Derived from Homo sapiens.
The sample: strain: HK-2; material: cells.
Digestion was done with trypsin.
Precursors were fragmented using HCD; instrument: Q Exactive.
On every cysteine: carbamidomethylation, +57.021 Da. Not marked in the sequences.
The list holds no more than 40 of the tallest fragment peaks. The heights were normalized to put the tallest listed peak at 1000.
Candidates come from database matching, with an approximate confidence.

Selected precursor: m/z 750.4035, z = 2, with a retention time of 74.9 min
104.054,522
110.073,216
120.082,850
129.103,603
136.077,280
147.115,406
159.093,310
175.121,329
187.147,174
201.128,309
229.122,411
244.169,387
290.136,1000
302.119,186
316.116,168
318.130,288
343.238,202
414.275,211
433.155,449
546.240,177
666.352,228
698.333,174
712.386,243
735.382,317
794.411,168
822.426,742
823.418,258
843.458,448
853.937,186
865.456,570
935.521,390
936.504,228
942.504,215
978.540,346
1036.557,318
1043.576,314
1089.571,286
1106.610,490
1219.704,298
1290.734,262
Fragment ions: y1+ at 147.115, y6+ at 712.386, y7+ at 843.458, y8+ at 942.504, y9+ at 1043.576, b2+ at 229.122, y1-H2O+ at 129.103, a2+ at 201.128, Imm-M at 104.054, Imm-H at 110.073
Matches:
1. LDVETVMSIDHLK | 0.90
PTMs: none
Calculated mass: 1498.7701 Da
Error: +14.9 ppm
Intensity explained: 26%
Cleavages seen: 6 of 12
Organism: Homo sapiens
Precursor neutral mass: 1498.792 Da
Residues the ladder does not order: L1-D2, V3-E4, S8-L12
Probably co-isolated: MWDLSSNQAIQIAQHDAPVK (3+), giving b2+ at 318.130, y3+ at 343.238, y4+ at 414.275, y10+ at 1106.610, y11+ at 1219.704, y12+ at 1290.734